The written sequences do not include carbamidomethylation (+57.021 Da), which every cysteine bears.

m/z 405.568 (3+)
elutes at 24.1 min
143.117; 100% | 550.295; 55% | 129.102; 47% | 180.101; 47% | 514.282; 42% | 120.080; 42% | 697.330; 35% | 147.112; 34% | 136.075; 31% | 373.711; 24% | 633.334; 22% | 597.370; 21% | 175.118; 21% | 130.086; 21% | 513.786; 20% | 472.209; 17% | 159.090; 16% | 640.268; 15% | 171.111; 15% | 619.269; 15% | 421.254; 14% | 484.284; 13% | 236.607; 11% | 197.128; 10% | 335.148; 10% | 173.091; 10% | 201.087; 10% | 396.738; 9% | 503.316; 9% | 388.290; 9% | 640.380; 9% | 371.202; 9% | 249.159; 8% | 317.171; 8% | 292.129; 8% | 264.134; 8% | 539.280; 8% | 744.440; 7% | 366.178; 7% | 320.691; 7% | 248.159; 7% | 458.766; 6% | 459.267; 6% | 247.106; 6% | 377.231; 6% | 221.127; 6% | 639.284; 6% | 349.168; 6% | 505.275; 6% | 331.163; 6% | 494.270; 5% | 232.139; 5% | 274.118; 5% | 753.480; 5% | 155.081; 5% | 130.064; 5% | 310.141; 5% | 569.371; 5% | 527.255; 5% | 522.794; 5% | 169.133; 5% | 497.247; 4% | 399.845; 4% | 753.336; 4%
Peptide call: GLQYLHDLKK, 0.99
Calculated mass: 1213.6819 Da | Intensity explained: 40% | Cleavages seen: 7 of 9 | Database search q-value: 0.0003 | Neutral mass: 1213.682 Da
Matched peaks: 129.102 y1-H2O; 130.086 y1-NH3; 136.075 imm Y; 143.117 a2; 147.112 y1; 171.111 b2; 320.691 y5++; 366.178 internal LHD; 377.231 y6++; 388.290 y3; 458.766 y7++; 459.267 y7++ iso1; 494.270 internal HDLK; 503.316 y4; 513.786 y8-H2O++; 514.282 y8-NH3++; 522.794 y8++; 640.380 y5

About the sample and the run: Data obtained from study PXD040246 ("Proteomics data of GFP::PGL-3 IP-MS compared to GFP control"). Organism: Caenorhabditis elegans. The sample: material: embryos; treatment: heat stress (26 °C); extract: GFP-Trap immunoprecipitation. The proteins had been digested by trypsin. Measured on Orbitrap Exploris 480 (HCD).